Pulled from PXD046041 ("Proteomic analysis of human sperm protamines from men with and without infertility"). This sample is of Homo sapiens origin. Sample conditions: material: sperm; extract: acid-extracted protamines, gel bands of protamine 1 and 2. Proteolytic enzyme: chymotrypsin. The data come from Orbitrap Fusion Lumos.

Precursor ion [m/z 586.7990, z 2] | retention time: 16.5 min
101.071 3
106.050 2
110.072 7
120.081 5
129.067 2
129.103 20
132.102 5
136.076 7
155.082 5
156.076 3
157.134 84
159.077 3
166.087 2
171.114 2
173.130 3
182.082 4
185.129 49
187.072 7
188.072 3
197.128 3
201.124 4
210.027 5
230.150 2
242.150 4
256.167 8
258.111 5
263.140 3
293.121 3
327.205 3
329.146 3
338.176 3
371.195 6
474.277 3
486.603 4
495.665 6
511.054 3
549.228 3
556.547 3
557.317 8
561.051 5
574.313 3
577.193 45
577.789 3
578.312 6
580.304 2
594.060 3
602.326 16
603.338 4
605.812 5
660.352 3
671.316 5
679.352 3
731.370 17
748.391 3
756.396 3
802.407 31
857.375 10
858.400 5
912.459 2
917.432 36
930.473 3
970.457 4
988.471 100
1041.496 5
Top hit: AIADAEQRGEL (99%)
Calculated mass: 1171.5833 Da | Observed mass: 1171.583 Da | Order not shown by the fragments: A1-I2, Q7-G9
Peak labels: 101.071 imm Q, 132.102 y1, 157.134 a2, 159.077 AD-CO internal, 185.129 b2, 187.072 AD internal, 256.167 b3, 258.111 EQ internal, 329.146 AEQ internal, 371.195 b4, 577.789 parent-H2O++, 602.326 y5, 731.370 y6, 802.407 y7, 912.459 b9, 917.432 y8, 970.457 y9-H2O, 988.471 y9, 1041.496 b10